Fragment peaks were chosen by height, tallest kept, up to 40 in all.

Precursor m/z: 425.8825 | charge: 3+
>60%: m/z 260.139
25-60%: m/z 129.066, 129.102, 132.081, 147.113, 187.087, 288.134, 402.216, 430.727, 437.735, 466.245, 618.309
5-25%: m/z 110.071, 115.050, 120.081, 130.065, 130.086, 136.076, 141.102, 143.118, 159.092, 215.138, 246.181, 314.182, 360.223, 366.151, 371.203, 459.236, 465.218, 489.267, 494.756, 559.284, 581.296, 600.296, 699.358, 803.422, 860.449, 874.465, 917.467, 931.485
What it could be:
  TWAGK[GG]EENVK: firm
Elemental formula: C55H86N16O19
Mass error: +0.1 ppm
Share of listed intensity explained: 58%
Bond coverage: 8 of 9
Measured neutral mass: 1274.626 Da
Residues the ladder does not order: T1-W2
Ions assigned: y1 (147.113); y2 (246.181); y3 (360.223); y4 (489.267); y5 (618.309); y6 (860.449); y6^2 (430.727); y7 (917.467); y7^2 (459.236); y8^2 (494.756); b2 (288.134); y1-H2O (129.102); y1-NH3 (130.086); y5-H2O (600.296); a2 (260.139); AG internal (129.066); AGK[GG] internal (371.203); W immonium (159.092)

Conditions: Organism(s): Arabidopsis thaliana. Urea lysis, filter-aided trypsin digestion, K-ε-GG immunoaffinity enrichment of ubiquitinated peptides, label-free; EASY-nLC 1200 C18 115 min gradient, Q Exactive Plus, data-dependent TOP15. Recorded for this sample: material: seedling; treatment: dexamethasone (DEX); dose: 10 uM; time: 6 h; medium: Murashige and Skoog medium; extract: ubiquitin remnant (K-ε-GG) peptide immunoprecipitation. The enzyme used for digestion was trypsin. Instrument and fragmentation method: Q Exactive Plus, HCD.